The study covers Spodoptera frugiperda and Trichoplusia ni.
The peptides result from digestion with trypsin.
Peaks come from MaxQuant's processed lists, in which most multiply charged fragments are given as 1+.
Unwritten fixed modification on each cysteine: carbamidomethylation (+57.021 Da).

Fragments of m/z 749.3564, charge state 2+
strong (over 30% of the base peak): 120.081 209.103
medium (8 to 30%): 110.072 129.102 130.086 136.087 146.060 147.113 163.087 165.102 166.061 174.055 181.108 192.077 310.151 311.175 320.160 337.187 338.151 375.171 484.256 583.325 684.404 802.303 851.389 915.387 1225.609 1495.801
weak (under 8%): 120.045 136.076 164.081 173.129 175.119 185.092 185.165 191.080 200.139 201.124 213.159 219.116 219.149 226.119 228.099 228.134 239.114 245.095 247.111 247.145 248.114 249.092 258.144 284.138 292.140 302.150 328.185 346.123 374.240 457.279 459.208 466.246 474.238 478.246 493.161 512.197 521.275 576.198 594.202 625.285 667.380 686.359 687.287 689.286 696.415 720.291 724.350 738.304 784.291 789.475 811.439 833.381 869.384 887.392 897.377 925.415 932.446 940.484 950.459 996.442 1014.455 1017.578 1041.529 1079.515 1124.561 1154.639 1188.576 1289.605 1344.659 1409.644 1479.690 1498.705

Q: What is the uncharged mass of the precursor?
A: 1496.698 Da, which is the difference m/z − 1.00728 multiplied by 2.

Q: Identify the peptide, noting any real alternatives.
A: AHTM(+15.99)TEDIVFW(+3.99)K 0.90

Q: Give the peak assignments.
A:
- y1, 147.113
- y2, 337.187
- y3, 484.256
- y4, 583.325
- y5, 696.415
- y6, 811.439
- y7, 940.484
- y8, 1041.529
- y10, 1289.605
- b2, 209.103
- b3, 310.151
- b7, 802.303
- b8, 915.387
- b9, 1014.455
- y1-H2O, 129.102
- y1-NH3, 130.086
- y2-NH3, 320.160
- y3-H2O, 466.246
- y9-CH4SO, 1124.561
- y10-CH4SO, 1225.609
- y11-NH3, 1409.644
- b3-H2O, 292.140
- b7-CH4SO, 738.304
- b7-H2O, 784.291
- b8-CH4SO, 851.389
- b8-H2O, 897.377
- b9-CH4SO, 950.459
- b9-H2O, 996.442
- a2, 181.108
- a8, 887.392
- internal IV-CO, 185.165
- internal IV, 213.159
- internal VF-CO, 219.149
- internal HT, 239.114
- internal VF, 247.145
- internal TM(+15.99), 249.092
- internal DIV, 328.185
- internal FW(+3.99), 338.151
- internal TED, 346.123
- internal TEDI, 459.208
- internal M(+15.99)TED, 493.161
- imm(H), 110.072
- imm(F), 120.081

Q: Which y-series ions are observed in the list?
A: y1, y2, y3, y4, y5, y6, y7, y8 and y10.

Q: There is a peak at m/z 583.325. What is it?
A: It is y4 at m/z 583.325: the last 4 residues (VFWK), charge 1+.